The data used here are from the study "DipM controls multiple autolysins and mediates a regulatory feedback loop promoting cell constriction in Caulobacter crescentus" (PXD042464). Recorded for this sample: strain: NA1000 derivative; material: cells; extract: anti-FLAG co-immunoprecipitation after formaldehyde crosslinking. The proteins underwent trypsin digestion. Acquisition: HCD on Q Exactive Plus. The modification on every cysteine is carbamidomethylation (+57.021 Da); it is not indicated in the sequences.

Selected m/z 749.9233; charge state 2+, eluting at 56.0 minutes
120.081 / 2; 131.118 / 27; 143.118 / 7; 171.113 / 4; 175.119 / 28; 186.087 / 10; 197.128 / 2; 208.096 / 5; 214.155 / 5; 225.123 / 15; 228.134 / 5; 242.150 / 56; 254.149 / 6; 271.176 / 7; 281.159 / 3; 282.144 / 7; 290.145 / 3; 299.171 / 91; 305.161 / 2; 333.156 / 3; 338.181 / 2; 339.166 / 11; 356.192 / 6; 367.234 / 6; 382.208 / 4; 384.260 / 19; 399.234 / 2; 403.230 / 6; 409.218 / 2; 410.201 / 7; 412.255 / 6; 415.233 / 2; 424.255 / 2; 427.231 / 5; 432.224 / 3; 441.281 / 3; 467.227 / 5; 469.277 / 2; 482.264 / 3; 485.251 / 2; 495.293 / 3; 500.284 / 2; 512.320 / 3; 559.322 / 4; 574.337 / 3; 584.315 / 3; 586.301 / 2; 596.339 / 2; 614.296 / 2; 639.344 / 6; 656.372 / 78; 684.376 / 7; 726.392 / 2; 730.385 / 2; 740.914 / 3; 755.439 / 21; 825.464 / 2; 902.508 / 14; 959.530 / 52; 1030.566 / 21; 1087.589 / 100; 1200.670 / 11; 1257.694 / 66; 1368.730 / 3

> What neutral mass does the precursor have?
Taking the proton mass 1.00728 off the m/z and then multiplying by 2 gives 1497.832 Da.

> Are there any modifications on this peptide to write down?
Nope.

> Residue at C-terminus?
Arginine, i.e. R.

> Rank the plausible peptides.
IQGIGAGFVPGVLDR
Reliability: confident
Other contenders: nothing close

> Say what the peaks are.
1087.589,y(11)+
299.171,b(3)+
656.372,y(6)+
1257.694,y(13)+
242.150,b(2)+
959.530,y(9)+
175.119,y(1)+
1030.566,y(10)+
755.439,y(7)+
384.260,a(4)+
225.123,b(2)-NH3+
902.508,y(8)+
1200.670,y(12)+
186.087,QG internal
282.144,b(3)-NH3+
684.376,y(14)-H2O++
271.176,a(3)+
143.118,GI-CO internal
639.344,y(6)-NH3+
367.234,PGVL internal
254.149,VPG internal
403.230,y(3)+
356.192,QGIG internal
412.255,b(4)+
228.134,GIG internal
214.155,a(2)+
171.113,GI internal
559.322,y(5)+
290.145,y(2)+
740.914,p-H2O++
1368.730,y(14)-NH3+
281.159,b(3)-H2O+
482.264,PGVLD internal
333.156,GAGF internal
441.281,a(5)+
120.081,F immonium
197.128,VP internal
825.464,b(9)-H2O+
726.392,b(8)-H2O+
469.277,b(5)+

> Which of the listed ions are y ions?
y1, y2, y3, y5, y6, y7, y8, y9, y10, y11, y12 and y13.

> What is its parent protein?
cysteine synthase (CCNA_03740, A0A0H3CE62), residues 240 to 254.

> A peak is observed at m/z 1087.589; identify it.
The ion at m/z 1087.589 is y(11)+, corresponding to the last 11 residues (GAGFVPGVLDR), charge 1+.